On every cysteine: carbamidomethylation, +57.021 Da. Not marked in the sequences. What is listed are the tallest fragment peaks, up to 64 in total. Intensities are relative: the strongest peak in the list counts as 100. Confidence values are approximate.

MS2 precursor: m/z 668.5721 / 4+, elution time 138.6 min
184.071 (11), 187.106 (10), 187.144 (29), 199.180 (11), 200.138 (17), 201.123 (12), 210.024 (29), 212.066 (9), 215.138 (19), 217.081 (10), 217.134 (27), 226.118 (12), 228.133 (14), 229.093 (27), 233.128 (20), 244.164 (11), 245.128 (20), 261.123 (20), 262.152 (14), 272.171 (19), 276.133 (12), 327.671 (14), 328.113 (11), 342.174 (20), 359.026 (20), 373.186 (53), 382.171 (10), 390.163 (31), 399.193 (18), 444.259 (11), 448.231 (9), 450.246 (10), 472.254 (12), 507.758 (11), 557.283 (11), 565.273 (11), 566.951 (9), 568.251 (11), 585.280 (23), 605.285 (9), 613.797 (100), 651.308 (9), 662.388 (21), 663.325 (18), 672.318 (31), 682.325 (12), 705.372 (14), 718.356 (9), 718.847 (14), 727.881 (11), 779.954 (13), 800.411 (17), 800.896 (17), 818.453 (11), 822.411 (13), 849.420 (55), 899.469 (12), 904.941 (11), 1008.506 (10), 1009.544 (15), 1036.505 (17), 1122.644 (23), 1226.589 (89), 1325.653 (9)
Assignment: NNLGWPYEPFQVPDDVKSHWSR (99%)
Mods: none; Formula: C123H171N33O35; Theoretical neutral mass: 2670.2615 Da; Precursor mass error: -0.8 ppm; Share of listed intensity explained: 66%; Cleavages seen: 16 of 21; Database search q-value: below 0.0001; Measured neutral mass: 2670.259 Da
Peak annotations: {"262.152": "y2", "448.231": "y3", "672.318": "y5", "800.411": "y6", "899.469": "y7", "450.246": "y7²⁺", "507.758": "y8²⁺", "565.273": "y9²⁺", "1226.589": "y10", "613.797": "y10²⁺", "1325.653": "y11", "663.325": "y11²⁺", "800.896": "y13²⁺", "849.420": "y14²⁺", "229.093": "b2", "342.174": "b3", "399.193": "b4", "585.280": "b5", "682.325": "b6", "245.128": "y2-NH3", "605.285": "y10-NH3²⁺", "718.356": "y12-H2O²⁺", "718.847": "y12-NH3²⁺", "904.941": "y15-H2O²⁺", "212.066": "b2-NH3", "382.171": "b4-NH3", "568.251": "b5-NH3", "557.283": "a5", "200.138": "int(NL-CO)", "228.133": "int(NL)", "233.128": "int(PY-CO)", "261.123": "int(PY)", "276.133": "int(FQ)", "328.113": "int(PDD)", "373.186": "int(PFQ)", "390.163": "int(PYE)", "472.254": "int(PFQV)"}

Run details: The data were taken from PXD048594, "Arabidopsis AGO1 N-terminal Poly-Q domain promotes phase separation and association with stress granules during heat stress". The sample derives from Arabidopsis thaliana. GFP-AGO1 was immunoprecipitated from Arabidopsis seedlings after 1 h heat stress at 37°C and its interacting proteins were identified by mass spectrometry. Enrichment was measured against Col-0 and GFP-only control IPs. Conditions of this sample: material: seedlings, GFP immunoprecipitate. Protein digestion was performed with trypsin. Recorded on Q Exactive Plus.